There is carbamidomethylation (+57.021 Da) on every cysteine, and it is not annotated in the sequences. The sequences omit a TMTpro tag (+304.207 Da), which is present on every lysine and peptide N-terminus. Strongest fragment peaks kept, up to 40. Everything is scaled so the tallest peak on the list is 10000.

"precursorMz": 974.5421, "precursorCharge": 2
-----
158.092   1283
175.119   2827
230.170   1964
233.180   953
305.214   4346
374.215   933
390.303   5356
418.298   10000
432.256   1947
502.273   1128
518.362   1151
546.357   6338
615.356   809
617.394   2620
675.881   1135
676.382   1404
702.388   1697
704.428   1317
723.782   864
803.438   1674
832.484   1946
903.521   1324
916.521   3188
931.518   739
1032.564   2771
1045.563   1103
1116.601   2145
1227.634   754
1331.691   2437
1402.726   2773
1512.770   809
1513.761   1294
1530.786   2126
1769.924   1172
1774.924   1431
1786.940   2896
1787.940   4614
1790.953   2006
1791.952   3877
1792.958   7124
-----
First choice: LQASQAEITSLQQAR
Match probability: 99%
Mass error: -0.7 ppm
Share of listed intensity explained: 67%
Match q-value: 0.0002
From protein: Golgin A3 (Golga3, D3ZLD5)
Position in protein: 557-571
Order not fixed by the main ion series: Q13-A14
Identified fragments: 158.092: y1-NH3, 175.119: y1, 305.214: whole tag, 374.215: y3, 390.303: a1, 418.298: b1, 502.273: y4, 518.362: a2, 546.357: b2, 615.356: y5, 617.394: b3, 702.388: y6, 704.428: b4, 803.438: y7, 832.484: b5, 903.521: b6, 916.521: y8, 1032.564: b7, 1045.563: y9, 1116.601: y10, 1227.634: y11-NH3, 1331.691: y12, 1402.726: y13, 1512.770: y14-H2O, 1513.761: y14-NH3, 1530.786: y14

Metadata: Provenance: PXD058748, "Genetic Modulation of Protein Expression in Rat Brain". Source species: Rattus norvegicus. Conditions of this sample: material: whole brain. Proteins were proteolysed with trypsin. Instrument and fragmentation method: Orbitrap Fusion, HCD.